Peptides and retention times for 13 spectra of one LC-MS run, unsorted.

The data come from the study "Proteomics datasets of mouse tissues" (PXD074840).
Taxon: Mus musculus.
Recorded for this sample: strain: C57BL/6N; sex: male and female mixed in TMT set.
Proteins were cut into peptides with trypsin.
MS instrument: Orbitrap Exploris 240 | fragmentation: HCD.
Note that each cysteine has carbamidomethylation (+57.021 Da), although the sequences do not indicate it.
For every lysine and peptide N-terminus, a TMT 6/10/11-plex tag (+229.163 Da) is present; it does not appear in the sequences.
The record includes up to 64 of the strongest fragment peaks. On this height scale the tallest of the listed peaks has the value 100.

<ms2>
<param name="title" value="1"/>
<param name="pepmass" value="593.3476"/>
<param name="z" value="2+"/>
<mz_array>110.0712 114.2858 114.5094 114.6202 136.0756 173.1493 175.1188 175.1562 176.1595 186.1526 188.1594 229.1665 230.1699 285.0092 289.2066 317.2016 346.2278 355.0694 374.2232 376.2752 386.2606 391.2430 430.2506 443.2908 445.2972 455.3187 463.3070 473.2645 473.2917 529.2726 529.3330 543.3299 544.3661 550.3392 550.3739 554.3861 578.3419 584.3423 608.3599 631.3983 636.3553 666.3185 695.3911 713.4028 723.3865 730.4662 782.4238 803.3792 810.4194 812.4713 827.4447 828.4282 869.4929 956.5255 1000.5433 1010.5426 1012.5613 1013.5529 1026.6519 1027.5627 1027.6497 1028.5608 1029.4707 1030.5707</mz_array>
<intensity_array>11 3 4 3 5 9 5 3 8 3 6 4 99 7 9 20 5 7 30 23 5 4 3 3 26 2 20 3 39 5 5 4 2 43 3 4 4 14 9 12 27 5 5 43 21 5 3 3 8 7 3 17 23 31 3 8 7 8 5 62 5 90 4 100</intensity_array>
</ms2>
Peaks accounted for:
m/z 376.2752: y1
m/z 463.3070: y2
m/z 550.3392: y3
m/z 713.4028: y4
m/z 812.4713: y5
m/z 869.4929: y6
m/z 317.2016: b1
m/z 374.2232: b2
m/z 473.2917: b3
m/z 636.3553: b4
m/z 723.3865: b5
m/z 810.4194: b6
m/z 695.3911: y4-H2O
m/z 289.2066: a1
m/z 346.2278: a2
m/z 445.2972: a3
m/z 608.3599: a4
m/z 782.4238: a6
m/z 584.3423: p-H2O^2
m/z 136.0756: Y immonium
m/z 230.1699: cleaved tag
Leading candidate: SGVYSSK [firm]
Eluted at 25.6 min

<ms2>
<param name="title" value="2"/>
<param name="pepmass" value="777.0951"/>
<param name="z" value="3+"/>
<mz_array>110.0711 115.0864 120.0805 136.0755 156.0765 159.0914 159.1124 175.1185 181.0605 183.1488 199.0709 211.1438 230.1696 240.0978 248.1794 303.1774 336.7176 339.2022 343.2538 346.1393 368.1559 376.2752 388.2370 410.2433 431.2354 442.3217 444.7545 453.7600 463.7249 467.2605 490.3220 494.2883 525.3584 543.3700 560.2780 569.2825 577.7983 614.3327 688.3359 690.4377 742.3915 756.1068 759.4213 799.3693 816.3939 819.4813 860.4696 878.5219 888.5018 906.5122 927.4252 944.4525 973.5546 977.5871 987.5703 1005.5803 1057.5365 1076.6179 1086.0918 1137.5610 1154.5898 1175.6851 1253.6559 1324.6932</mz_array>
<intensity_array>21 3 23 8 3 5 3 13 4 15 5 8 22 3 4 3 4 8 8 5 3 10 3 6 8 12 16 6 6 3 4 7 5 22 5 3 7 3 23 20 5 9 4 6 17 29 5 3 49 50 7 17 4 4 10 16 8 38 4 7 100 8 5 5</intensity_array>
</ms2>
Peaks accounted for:
m/z 175.1185: y1
m/z 303.1774: y2
m/z 431.2354: y3
m/z 560.2780: y4
m/z 688.3359: y6
m/z 816.3939: y7
m/z 944.4525: y8
m/z 1057.5365: y9
m/z 1154.5898: y10
m/z 577.7983: y10^2
m/z 1253.6559: y11
m/z 1324.6932: y12
m/z 343.2538: b1
m/z 442.3217: b2
m/z 543.3700: b3
m/z 690.4377: b4
m/z 819.4813: b5
m/z 906.5122: b6
m/z 1005.5803: b7
m/z 1076.6179: b8
m/z 1175.6851: b9
m/z 799.3693: y7-NH3
m/z 927.4252: y8-NH3
m/z 463.7249: y8-H2O^2
m/z 1137.5610: y10-NH3
m/z 569.2825: y10-NH3^2
m/z 525.3584: b3-H2O
m/z 888.5018: b6-H2O
m/z 987.5703: b7-H2O
m/z 878.5219: a6
m/z 977.5871: a7
m/z 183.1488: int PL-CO
m/z 211.1438: int PL
m/z 339.2022: int PLQ
m/z 467.2605: int PLQQ
m/z 120.0805: F immonium
m/z 230.1696: cleaved tag
Leading candidate: LVTFESVAVPLQQGAEQQR [firm]
Eluted at 63.6 min

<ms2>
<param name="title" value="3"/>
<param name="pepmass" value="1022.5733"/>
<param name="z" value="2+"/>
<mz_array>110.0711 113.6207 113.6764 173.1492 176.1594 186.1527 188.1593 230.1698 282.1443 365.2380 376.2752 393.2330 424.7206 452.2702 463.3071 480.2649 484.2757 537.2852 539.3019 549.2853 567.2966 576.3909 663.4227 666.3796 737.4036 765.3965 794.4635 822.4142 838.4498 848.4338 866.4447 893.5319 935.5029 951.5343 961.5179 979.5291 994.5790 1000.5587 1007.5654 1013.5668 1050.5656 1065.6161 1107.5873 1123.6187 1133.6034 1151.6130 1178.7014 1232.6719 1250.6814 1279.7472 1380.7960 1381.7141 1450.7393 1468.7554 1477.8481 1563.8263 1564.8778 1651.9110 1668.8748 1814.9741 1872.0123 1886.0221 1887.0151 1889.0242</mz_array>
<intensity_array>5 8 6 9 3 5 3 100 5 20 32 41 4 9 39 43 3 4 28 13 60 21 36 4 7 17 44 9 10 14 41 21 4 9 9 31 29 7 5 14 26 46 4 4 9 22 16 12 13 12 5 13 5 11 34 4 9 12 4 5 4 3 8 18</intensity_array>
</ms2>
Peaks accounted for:
m/z 376.2752: y1
m/z 463.3071: y2
m/z 576.3909: y3
m/z 663.4227: y4
m/z 794.4635: y5
m/z 893.5319: y6
m/z 994.5790: y7
m/z 1065.6161: y8
m/z 1178.7014: y9
m/z 1279.7472: y10
m/z 1380.7960: y11
m/z 1477.8481: y12
m/z 1564.8778: y13
m/z 1651.9110: y14
m/z 393.2330: b1
m/z 480.2649: b2
m/z 567.2966: b3
m/z 765.3965: b5
m/z 866.4447: b6
m/z 979.5291: b7
m/z 1050.5656: b8
m/z 1151.6130: b9
m/z 1250.6814: b10
m/z 1381.7141: b11
m/z 1468.7554: b12
m/z 1668.8748: b14
m/z 549.2853: b3-H2O
m/z 848.4338: b6-H2O
m/z 961.5179: b7-H2O
m/z 1133.6034: b9-H2O
m/z 1232.6719: b10-H2O
m/z 1450.7393: b12-H2O
m/z 1563.8263: b13-H2O
m/z 365.2380: a1
m/z 452.2702: a2
m/z 539.3019: a3
m/z 737.4036: a5
m/z 838.4498: a6
m/z 951.5343: a7
m/z 1123.6187: a9
m/z 1013.5668: p-H2O^2
m/z 484.2757: int PTTIA
m/z 230.1698: cleaved tag
Leading candidate: YSSPTTIATVMSLSK [firm]
Eluted at 62.9 min

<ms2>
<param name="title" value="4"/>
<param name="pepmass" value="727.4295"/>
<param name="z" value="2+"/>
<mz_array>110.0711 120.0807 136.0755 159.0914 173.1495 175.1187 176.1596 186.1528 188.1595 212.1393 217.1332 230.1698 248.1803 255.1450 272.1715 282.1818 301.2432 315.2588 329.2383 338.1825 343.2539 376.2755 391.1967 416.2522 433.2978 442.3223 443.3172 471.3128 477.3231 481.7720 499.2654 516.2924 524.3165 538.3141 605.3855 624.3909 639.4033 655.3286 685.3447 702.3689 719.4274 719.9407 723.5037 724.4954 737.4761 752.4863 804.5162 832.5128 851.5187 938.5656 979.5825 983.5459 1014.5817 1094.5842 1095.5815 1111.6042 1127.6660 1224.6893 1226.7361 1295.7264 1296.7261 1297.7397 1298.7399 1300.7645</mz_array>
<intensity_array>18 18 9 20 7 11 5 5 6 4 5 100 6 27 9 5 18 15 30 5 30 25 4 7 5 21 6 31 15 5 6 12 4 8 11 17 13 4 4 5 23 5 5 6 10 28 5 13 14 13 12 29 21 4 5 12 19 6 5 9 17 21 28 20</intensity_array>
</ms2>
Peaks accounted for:
m/z 175.1187: y1
m/z 272.1715: y2
m/z 516.2924: y4
m/z 702.3689: y5
m/z 983.5459: y8
m/z 1111.6042: y9
m/z 343.2539: b1
m/z 471.3128: b2
m/z 639.4033: b4
m/z 752.4863: b5
m/z 938.5656: b6
m/z 255.1450: y2-NH3
m/z 499.2654: y4-NH3
m/z 685.3447: y5-NH3
m/z 1094.5842: y9-NH3
m/z 315.2588: a1
m/z 443.3172: a2
m/z 724.4954: a5
m/z 282.1818: int PAL
m/z 120.0807: F immonium
m/z 159.0914: W immonium
m/z 230.1698: cleaved tag
m/z 1095.5815: y9-NH3 isotope
Leading candidate: LQPALWPFPR [firm]
Eluted at 69.7 min

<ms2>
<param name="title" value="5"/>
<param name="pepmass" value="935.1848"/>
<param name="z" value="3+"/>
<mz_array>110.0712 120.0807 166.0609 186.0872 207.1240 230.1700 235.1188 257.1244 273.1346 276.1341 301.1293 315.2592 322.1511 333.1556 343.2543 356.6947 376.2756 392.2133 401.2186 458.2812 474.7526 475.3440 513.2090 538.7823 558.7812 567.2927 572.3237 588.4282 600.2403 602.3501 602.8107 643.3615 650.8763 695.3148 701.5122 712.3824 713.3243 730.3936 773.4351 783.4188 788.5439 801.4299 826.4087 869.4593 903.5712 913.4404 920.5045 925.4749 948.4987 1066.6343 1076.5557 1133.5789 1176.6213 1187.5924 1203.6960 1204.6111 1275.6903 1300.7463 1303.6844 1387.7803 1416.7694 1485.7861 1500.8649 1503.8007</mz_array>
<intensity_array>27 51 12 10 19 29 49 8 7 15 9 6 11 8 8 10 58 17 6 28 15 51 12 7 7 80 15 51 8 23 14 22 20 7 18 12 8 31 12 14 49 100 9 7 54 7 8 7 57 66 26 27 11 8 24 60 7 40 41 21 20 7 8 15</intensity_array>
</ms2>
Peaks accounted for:
m/z 376.2756: y1
m/z 475.3440: y2
m/z 588.4282: y3
m/z 701.5122: y4
m/z 788.5439: y5
m/z 903.5712: y6
m/z 1066.6343: y7
m/z 1203.6960: y8
m/z 602.3501: y8^2
m/z 1300.7463: y9
m/z 650.8763: y9^2
m/z 1387.7803: y10
m/z 1500.8649: y11
m/z 343.2543: b1
m/z 458.2812: b2
m/z 572.3237: b3
m/z 643.3615: b4
m/z 730.3936: b5
m/z 801.4299: b6
m/z 948.4987: b7
m/z 1076.5557: b8
m/z 1133.5789: b9
m/z 1204.6111: b10
m/z 1303.6844: b11
m/z 1416.7694: b12
m/z 1503.8007: b13
m/z 869.4593: b15^2
m/z 712.3824: b5-H2O
m/z 783.4188: b6-H2O
m/z 1187.5924: b10-NH3
m/z 1485.7861: b13-H2O
m/z 315.2592: a1
m/z 773.4351: a6
m/z 920.5045: a7
m/z 1176.6213: a10
m/z 1275.6903: a11
m/z 186.0872: int NA
m/z 207.1240: int PH-CO
m/z 235.1188: int PH
m/z 257.1244: int QGA
m/z 273.1346: int HY-CO
m/z 276.1341: int FQ
m/z 301.1293: int HY
m/z 322.1511: int SPH
m/z 333.1556: int FQG
m/z 513.2090: int PHYD
m/z 600.2403: int PHYDS
m/z 713.3243: int PHYDSL
m/z 110.0712: H immonium
m/z 120.0807: F immonium
m/z 230.1700: cleaved tag
Leading candidate: LDNASAFQGAVISPHYDSLLVK [firm]
Eluted at 63.8 min

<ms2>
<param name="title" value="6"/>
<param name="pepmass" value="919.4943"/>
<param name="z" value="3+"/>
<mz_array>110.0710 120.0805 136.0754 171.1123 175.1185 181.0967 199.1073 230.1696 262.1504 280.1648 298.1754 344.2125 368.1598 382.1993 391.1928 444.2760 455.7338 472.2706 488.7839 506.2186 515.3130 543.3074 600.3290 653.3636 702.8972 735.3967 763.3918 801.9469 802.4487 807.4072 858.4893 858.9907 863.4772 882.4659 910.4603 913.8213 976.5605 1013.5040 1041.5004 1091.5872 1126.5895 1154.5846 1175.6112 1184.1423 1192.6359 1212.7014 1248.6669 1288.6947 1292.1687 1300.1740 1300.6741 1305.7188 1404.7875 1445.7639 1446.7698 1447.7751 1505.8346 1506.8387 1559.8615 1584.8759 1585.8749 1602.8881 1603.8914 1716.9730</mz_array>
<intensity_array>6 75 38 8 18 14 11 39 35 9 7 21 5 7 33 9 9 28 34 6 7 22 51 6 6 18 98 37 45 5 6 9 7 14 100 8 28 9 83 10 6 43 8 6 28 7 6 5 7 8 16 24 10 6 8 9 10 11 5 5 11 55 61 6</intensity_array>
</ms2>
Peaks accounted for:
m/z 175.1185: y1
m/z 262.1504: y2
m/z 391.1928: y3
m/z 506.2186: y4
m/z 863.4772: y5
m/z 976.5605: y6
m/z 488.7839: y6^2
m/z 1091.5872: y7
m/z 1192.6359: y8
m/z 1305.7188: y9
m/z 653.3636: y9^2
m/z 1404.7875: y10
m/z 702.8972: y10^2
m/z 1505.8346: y11
m/z 1602.8881: y12
m/z 801.9469: y12^2
m/z 858.4893: y13^2
m/z 344.2125: b1
m/z 472.2706: b2
m/z 543.3074: b3
m/z 600.3290: b4
m/z 763.3918: b5
m/z 910.4603: b6
m/z 1041.5004: b7
m/z 1154.5846: b8
m/z 1175.6112: y8-NH3
m/z 1288.6947: y9-NH3
m/z 1584.8759: y12-H2O
m/z 444.2760: a2
m/z 515.3130: a3
m/z 735.3967: a5
m/z 882.4659: a6
m/z 1013.5040: a7
m/z 1126.5895: a8
m/z 913.8213: p-NH3^3
m/z 171.1123: int PT-CO
m/z 181.0967: int PT-H2O
m/z 199.1073: int PT
m/z 280.1648: int PTV-H2O
m/z 298.1754: int PTV
m/z 368.1598: int GYF
m/z 120.0805: F immonium
m/z 136.0754: Y immonium
m/z 230.1696: cleaved tag
m/z 802.4487: y12^2 isotope
m/z 858.9907: y13^2 isotope
m/z 1506.8387: y11 isotope
m/z 1603.8914: y12 isotope
Leading candidate: NQAGYFMLPTVITDIKDESR [firm]
Eluted at 75.2 min

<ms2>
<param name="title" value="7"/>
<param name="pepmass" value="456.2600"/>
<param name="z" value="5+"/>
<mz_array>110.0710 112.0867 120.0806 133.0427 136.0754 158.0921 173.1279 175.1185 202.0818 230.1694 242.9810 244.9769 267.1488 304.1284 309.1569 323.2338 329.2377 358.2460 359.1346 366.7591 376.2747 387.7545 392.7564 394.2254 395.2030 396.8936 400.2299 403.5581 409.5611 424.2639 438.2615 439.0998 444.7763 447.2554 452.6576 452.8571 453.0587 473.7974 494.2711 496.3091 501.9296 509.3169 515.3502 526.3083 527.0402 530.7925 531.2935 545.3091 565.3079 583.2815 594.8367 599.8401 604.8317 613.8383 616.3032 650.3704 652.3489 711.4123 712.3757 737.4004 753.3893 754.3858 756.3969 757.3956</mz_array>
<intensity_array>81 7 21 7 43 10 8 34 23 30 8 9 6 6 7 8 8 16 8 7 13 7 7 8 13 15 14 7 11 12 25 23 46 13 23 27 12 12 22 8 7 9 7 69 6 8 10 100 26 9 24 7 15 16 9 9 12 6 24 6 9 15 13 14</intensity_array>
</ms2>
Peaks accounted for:
m/z 175.1185: y1
m/z 323.2338: y3^2
m/z 387.7545: y4^2
m/z 444.7763: y5^2
m/z 526.3083: y6^2
m/z 594.8367: y7^2
m/z 396.8936: y7^3
m/z 652.3489: y8^2
m/z 358.2460: b2^2
m/z 438.2615: b3^2
m/z 545.3091: b5^2
m/z 613.8383: b6^2
m/z 409.5611: b6^3
m/z 501.9296: b8^3
m/z 158.0921: y1-NH3
m/z 515.3502: y2-NH3
m/z 604.8317: b6-H2O^2
m/z 452.6576: p-H2O^5
m/z 452.8571: p-NH3^5
m/z 110.0710: H immonium
m/z 112.0867: R-NH3 immonium
m/z 133.0427: C(cam) immonium
m/z 136.0754: Y immonium
m/z 230.1694: cleaved tag
m/z 453.0587: p-NH3^5 isotope
Leading candidate: KQCVDHYNEIKR [firm]
Eluted at 27.2 min

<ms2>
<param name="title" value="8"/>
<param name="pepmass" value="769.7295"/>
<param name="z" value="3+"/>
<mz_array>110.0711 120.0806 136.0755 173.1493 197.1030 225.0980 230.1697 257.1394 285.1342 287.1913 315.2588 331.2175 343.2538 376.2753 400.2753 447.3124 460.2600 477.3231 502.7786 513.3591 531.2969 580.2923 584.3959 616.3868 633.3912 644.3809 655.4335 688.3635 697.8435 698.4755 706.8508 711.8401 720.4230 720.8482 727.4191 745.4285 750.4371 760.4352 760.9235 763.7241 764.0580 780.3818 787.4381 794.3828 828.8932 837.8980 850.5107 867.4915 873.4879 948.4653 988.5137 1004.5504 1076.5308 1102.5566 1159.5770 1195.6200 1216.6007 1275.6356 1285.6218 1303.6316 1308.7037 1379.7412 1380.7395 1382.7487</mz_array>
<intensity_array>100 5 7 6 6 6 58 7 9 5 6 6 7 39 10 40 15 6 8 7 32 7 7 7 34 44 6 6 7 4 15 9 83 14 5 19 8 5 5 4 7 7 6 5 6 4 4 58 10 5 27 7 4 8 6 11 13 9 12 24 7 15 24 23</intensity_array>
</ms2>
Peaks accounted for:
m/z 376.2753: y1
m/z 447.3124: y2
m/z 633.3912: y3
m/z 720.4230: y4
m/z 867.4915: y5
m/z 1004.5504: y6
m/z 502.7786: y6^2
m/z 331.2175: b1
m/z 460.2600: b2
m/z 531.2969: b3
m/z 644.3809: b4
m/z 745.4285: b5
m/z 873.4879: b6
m/z 988.5137: b7
m/z 1102.5566: b8
m/z 1159.5770: b9
m/z 1216.6007: b10
m/z 1303.6316: b11
m/z 720.8482: b12^2
m/z 794.3828: b13^2
m/z 837.8980: b14^2
m/z 727.4191: b5-H2O
m/z 1285.6218: b11-H2O
m/z 711.8401: b12-H2O^2
m/z 828.8932: b14-H2O^2
m/z 616.3868: a4
m/z 1275.6356: a11
m/z 763.7241: p-H2O^3
m/z 764.0580: p-NH3^3
m/z 197.1030: int SH-CO
m/z 225.0980: int SH
m/z 257.1394: int HF-CO
m/z 285.1342: int HF
m/z 110.0711: H immonium
m/z 120.0806: F immonium
m/z 230.1697: cleaved tag
Leading candidate: TEAITQDNGGSHFSWAK [firm]
Eluted at 44.9 min

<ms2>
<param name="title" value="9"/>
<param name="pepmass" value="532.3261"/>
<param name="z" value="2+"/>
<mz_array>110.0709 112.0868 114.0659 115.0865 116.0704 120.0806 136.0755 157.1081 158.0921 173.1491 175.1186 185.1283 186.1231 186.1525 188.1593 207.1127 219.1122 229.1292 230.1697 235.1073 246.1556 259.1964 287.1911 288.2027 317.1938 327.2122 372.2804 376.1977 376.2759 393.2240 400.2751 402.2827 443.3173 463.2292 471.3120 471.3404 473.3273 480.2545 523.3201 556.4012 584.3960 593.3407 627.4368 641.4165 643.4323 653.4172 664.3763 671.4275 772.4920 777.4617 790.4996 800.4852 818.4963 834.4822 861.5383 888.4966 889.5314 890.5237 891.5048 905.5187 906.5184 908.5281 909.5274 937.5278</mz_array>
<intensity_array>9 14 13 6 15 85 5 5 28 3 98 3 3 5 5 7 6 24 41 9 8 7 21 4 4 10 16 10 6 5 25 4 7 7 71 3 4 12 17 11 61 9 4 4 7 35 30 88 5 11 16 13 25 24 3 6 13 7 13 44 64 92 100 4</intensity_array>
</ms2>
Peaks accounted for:
m/z 175.1186: y1
m/z 246.1556: y2
m/z 393.2240: y3
m/z 480.2545: y4
m/z 593.3407: y5
m/z 664.3763: y6
m/z 777.4617: y7
m/z 287.1911: b1
m/z 400.2751: b2
m/z 471.3120: b3
m/z 584.3960: b4
m/z 671.4275: b5
m/z 818.4963: b6
m/z 889.5314: b7
m/z 157.1081: y1-H2O
m/z 158.0921: y1-NH3
m/z 229.1292: y2-NH3
m/z 376.1977: y3-NH3
m/z 463.2292: y4-NH3
m/z 653.4172: b5-H2O
m/z 800.4852: b6-H2O
m/z 259.1964: a1
m/z 372.2804: a2
m/z 443.3173: a3
m/z 556.4012: a4
m/z 643.4323: a5
m/z 790.4996: a6
m/z 861.5383: a7
m/z 523.3201: p-H2O^2
m/z 185.1283: int IA
m/z 207.1127: int SF-CO
m/z 219.1122: int FA
m/z 235.1073: int SF
m/z 112.0868: R-NH3 immonium
m/z 120.0806: F immonium
m/z 230.1697: cleaved tag
Leading candidate: GIAISFAR [firm]
Eluted at 48.9 min

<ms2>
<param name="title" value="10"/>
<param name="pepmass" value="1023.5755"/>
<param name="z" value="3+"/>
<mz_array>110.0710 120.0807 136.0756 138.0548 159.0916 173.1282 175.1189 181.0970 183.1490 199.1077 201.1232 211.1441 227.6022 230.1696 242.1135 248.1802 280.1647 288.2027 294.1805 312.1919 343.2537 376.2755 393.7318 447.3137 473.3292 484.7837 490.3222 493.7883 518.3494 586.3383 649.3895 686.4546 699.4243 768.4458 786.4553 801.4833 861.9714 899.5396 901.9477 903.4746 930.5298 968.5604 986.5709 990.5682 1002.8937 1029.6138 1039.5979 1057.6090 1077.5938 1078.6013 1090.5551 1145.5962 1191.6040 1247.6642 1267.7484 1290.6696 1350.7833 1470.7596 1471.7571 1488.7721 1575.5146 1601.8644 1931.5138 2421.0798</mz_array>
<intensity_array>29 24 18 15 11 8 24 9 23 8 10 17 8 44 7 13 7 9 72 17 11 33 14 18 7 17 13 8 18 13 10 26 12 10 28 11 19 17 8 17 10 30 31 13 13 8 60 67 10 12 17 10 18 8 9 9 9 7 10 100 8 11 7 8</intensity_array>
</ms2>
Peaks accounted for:
m/z 175.1189: y1
m/z 288.2027: y2
m/z 686.4546: y6
m/z 801.4833: y7
m/z 930.5298: y8
m/z 1090.5551: y9
m/z 1191.6040: y10
m/z 1290.6696: y11
m/z 1488.7721: y13
m/z 1601.8644: y14
m/z 586.3383: b3
m/z 699.4243: b4
m/z 786.4553: b5
m/z 899.5396: b6
m/z 986.5709: b7
m/z 1057.6090: b8
m/z 1267.7484: b10
m/z 1470.7596: y13-H2O
m/z 1471.7571: y13-NH3
m/z 768.4458: b5-H2O
m/z 968.5604: b7-H2O
m/z 1039.5979: b8-H2O
m/z 1350.7833: b11-H2O
m/z 1029.6138: a8
m/z 173.1282: int LS-CO
m/z 181.0970: int PT-H2O
m/z 183.1490: int PL-CO
m/z 199.1077: int PT
m/z 201.1232: int LS
m/z 211.1441: int PL
m/z 294.1805: int PLT-H2O
m/z 312.1919: int PLT
m/z 230.1696: cleaved tag
Leading candidate: VQELSLSAPLTVLPTVTCEDTIAILR [firm]
Eluted at 86.1 min

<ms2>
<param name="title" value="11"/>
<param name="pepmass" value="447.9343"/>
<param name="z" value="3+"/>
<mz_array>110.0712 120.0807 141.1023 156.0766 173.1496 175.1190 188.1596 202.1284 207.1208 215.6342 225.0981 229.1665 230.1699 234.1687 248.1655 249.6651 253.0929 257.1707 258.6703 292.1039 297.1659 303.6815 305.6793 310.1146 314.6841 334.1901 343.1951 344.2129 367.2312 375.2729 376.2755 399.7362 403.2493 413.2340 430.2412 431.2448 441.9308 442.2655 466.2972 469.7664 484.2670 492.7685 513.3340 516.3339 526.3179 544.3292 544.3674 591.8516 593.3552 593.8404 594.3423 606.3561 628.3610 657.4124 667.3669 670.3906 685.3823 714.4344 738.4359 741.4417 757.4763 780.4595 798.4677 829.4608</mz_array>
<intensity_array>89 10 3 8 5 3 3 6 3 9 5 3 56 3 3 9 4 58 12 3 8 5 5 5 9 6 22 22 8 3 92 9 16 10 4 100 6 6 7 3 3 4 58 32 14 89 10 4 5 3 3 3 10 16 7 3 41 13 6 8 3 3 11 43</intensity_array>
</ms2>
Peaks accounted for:
m/z 376.2755: y1
m/z 513.3340: y2
m/z 257.1707: y2^2
m/z 628.3610: y3
m/z 314.6841: y3^2
m/z 685.3823: y4
m/z 343.1951: y4^2
m/z 798.4677: y5
m/z 399.7362: y5^2
m/z 344.2129: b1
m/z 431.2448: b2
m/z 544.3292: b3
m/z 657.4124: b4
m/z 714.4344: b5
m/z 829.4608: b6
m/z 305.6793: y3-H2O^2
m/z 667.3669: y4-H2O
m/z 334.1901: y4-H2O^2
m/z 780.4595: y5-H2O
m/z 413.2340: b2-H2O
m/z 526.3179: b3-H2O
m/z 403.2493: a2
m/z 516.3339: a3
m/z 441.9308: p-H2O^3
m/z 225.0981: int DH-CO
m/z 253.0929: int DH
m/z 310.1146: int GDH
m/z 110.0712: H immonium
m/z 230.1699: cleaved tag
m/z 442.2655: p-H2O^3 isotope
Leading candidate: NSIIGDHK [firm]
Eluted at 29.8 min

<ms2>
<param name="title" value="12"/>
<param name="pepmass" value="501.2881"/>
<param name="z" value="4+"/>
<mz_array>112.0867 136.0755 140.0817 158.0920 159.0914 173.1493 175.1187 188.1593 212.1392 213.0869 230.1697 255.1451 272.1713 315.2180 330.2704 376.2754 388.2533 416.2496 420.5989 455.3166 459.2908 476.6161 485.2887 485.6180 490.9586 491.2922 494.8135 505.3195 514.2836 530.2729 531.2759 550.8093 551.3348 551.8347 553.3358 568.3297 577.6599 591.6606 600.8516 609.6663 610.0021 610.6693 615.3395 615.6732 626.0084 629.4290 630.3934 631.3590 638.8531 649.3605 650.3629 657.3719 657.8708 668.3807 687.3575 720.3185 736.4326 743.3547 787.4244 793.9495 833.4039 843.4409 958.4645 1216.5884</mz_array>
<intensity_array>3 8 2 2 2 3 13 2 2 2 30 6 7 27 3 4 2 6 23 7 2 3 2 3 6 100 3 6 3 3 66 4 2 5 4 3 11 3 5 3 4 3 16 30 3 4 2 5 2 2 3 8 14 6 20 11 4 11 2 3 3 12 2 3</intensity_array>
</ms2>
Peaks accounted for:
m/z 175.1187: y1
m/z 272.1713: y2
m/z 629.4290: y3
m/z 315.2180: y3^2
m/z 630.3934: y7^2
m/z 420.5989: y7^3
m/z 736.4326: y9^2
m/z 491.2922: y9^3
m/z 793.9495: y10^2
m/z 416.2496: b1
m/z 531.2759: b2
m/z 743.3547: b4
m/z 550.8093: b5^2
m/z 687.3575: b8^2
m/z 577.6599: b9^3
m/z 158.0920: y1-NH3
m/z 255.1451: y2-NH3
m/z 388.2533: a1
m/z 213.0869: int DP
m/z 455.3166: int KP
m/z 631.3590: int DKTG
m/z 843.4409: int PDKTGD
m/z 112.0867: R-NH3 immonium
m/z 159.0914: W immonium
m/z 230.1697: cleaved tag
Leading candidate: WDPDKTGDKPR [firm]
Eluted at 33.8 min

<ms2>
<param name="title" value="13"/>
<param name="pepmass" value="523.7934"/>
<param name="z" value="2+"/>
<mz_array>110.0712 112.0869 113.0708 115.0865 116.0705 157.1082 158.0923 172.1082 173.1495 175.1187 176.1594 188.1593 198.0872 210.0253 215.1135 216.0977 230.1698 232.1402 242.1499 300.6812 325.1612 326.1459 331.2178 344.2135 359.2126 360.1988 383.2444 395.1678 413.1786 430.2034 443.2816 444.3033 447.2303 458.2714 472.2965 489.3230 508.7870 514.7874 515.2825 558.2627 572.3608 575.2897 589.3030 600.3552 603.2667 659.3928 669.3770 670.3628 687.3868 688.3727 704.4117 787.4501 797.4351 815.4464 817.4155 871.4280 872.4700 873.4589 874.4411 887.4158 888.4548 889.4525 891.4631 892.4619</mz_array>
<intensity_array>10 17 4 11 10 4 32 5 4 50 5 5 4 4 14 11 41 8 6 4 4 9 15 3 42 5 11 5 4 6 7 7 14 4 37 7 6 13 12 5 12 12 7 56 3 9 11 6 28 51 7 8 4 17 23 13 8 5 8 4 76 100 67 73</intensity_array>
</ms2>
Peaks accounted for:
m/z 175.1187: y1
m/z 232.1402: y2
m/z 360.1988: y3
m/z 447.2303: y4
m/z 575.2897: y5
m/z 688.3727: y6
m/z 359.2126: b1
m/z 472.2965: b2
m/z 600.3552: b3
m/z 687.3868: b4
m/z 815.4464: b5
m/z 872.4700: b6
m/z 157.1082: y1-H2O
m/z 158.0923: y1-NH3
m/z 215.1135: y2-NH3
m/z 430.2034: y4-NH3
m/z 558.2627: y5-NH3
m/z 669.3770: b4-H2O
m/z 670.3628: b4-NH3
m/z 797.4351: b5-H2O
m/z 331.2178: a1
m/z 444.3033: a2
m/z 572.3608: a3
m/z 659.3928: a4
m/z 787.4501: a5
m/z 514.7874: p-H2O^2
m/z 515.2825: p-NH3^2
m/z 198.0872: int QS-H2O
m/z 216.0977: int QS
m/z 242.1499: int LQ
m/z 112.0869: R-NH3 immonium
m/z 230.1698: cleaved tag
Leading candidate: ELQSQGR [firm]
Eluted at 16.5 min